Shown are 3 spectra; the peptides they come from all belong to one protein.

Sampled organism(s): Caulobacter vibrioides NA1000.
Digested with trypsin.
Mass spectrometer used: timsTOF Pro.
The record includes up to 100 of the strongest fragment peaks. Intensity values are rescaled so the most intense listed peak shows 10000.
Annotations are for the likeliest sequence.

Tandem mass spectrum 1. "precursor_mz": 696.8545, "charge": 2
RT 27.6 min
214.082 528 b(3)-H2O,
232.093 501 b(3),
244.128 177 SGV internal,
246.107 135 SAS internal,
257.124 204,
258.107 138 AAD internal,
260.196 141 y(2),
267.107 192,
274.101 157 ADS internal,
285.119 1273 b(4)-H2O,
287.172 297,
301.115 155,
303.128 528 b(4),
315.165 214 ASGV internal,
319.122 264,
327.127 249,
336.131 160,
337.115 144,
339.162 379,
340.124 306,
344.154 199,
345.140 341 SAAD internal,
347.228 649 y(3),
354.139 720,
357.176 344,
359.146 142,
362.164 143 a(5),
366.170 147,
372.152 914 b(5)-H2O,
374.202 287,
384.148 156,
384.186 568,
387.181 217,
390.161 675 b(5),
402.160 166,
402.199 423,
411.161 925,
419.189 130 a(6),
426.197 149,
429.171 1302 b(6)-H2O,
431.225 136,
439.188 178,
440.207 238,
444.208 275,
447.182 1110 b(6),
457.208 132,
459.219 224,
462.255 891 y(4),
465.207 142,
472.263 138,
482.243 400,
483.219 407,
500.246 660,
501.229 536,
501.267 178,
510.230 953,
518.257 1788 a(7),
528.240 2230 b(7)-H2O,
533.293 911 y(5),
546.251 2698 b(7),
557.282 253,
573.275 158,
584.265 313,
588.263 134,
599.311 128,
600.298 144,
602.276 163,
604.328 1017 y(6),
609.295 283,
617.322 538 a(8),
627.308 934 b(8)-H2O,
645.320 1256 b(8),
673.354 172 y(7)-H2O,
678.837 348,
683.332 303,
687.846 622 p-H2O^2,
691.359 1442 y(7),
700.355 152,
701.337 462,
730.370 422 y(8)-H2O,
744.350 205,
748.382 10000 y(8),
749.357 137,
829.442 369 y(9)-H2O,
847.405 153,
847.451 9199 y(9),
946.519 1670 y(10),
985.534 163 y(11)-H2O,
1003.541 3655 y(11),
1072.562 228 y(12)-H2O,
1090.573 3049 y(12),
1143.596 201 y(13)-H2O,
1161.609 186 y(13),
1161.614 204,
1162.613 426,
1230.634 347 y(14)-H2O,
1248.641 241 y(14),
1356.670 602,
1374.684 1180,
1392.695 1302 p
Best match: SGSASGVVGSAADSLK (confidence 0.99)

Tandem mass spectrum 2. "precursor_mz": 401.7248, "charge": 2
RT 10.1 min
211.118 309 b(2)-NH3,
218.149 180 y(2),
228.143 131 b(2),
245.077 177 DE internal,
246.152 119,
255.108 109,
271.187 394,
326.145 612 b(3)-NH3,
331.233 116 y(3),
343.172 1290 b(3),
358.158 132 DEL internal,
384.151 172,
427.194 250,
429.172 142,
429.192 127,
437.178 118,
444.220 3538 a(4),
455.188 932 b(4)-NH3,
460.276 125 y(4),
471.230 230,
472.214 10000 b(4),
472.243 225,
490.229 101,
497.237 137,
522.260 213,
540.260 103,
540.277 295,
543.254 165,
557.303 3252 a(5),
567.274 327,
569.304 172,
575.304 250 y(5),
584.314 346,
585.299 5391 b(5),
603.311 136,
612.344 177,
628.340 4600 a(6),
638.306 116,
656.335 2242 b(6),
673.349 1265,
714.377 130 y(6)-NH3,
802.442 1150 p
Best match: ARDELAK (confidence 0.99)

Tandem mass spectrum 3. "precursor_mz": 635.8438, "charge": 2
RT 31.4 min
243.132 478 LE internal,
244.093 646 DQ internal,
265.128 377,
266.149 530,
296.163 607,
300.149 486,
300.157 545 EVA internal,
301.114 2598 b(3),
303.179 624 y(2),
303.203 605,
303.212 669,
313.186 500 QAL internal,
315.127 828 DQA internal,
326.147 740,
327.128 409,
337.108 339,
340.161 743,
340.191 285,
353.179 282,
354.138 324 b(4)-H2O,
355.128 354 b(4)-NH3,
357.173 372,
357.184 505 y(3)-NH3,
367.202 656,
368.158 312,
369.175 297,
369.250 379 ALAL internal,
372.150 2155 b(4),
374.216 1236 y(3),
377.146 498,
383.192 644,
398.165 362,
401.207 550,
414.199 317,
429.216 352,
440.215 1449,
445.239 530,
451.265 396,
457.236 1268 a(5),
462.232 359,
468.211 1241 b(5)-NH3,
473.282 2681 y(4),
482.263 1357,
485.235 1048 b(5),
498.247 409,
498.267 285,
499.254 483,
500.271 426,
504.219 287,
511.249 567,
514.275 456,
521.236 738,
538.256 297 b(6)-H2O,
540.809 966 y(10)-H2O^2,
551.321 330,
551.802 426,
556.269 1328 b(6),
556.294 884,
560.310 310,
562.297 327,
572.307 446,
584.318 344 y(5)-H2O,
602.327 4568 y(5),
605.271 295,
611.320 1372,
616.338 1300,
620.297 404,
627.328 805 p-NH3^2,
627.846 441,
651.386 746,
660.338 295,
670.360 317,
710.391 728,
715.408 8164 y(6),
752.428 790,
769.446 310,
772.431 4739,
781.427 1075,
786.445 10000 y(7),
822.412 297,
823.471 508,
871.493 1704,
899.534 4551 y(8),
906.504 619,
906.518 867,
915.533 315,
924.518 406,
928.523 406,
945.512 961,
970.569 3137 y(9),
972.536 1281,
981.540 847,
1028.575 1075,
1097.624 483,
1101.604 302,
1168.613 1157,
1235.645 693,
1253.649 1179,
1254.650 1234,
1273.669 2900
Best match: GDQALALEVAQR (confidence 0.99)
Probably co-isolated: FGGDLAVIHADR [z=2] - 377.15 [b(4)]; 660.34 [b(7)]; 710.39 [y(6)]; 781.43 [y(7)]

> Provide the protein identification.
PspA/IM30 family regulatory protein (CCNA_02447, A0A0H3CC43).

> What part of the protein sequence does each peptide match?
ARDELAK (45-51), GDQALALEVAQR (84-95), SGSASGVVGSAADSLK (158-173).

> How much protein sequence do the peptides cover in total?
Of the 252 residues in the protein, the peptides cover 35, or 14%.